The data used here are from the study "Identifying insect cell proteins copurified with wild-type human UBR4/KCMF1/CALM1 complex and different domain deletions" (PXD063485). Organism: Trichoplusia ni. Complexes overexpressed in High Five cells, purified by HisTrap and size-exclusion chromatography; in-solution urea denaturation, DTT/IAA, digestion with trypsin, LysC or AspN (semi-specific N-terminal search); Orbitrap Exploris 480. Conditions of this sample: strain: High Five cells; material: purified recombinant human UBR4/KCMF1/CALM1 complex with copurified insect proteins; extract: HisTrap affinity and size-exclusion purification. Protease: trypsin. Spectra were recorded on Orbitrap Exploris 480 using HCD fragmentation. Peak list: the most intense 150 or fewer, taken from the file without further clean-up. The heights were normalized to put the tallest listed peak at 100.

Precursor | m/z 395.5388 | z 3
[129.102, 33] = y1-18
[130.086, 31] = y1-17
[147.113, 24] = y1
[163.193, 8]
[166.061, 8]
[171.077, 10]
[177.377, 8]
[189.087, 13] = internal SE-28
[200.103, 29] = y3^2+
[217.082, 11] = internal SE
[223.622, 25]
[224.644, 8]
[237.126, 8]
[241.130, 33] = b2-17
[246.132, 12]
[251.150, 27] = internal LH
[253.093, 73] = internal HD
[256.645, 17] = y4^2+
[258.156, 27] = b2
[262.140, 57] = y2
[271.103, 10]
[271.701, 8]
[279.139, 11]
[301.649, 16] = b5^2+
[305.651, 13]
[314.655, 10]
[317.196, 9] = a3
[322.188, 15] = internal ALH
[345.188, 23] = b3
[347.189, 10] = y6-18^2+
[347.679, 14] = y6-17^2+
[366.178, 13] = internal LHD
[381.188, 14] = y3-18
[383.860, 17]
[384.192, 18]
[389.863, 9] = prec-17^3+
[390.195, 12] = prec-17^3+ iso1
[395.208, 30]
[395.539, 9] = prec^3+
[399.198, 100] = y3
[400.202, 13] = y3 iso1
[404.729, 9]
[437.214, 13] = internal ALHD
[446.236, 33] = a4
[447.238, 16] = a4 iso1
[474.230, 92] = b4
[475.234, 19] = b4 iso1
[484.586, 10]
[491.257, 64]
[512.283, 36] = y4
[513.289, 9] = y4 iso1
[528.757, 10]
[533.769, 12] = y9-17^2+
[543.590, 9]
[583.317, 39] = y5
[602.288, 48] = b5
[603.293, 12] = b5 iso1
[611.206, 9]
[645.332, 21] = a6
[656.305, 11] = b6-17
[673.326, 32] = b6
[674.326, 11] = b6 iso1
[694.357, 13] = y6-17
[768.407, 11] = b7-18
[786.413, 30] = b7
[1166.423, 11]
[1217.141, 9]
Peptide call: TRSEQALHDK
Posterior probability: 99%
PTMs: none | Calculated monoisotopic mass: 1183.5945 Da | Backbone bonds with an ion: 8 of 9 | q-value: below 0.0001 | Measured neutral mass: 1183.595 Da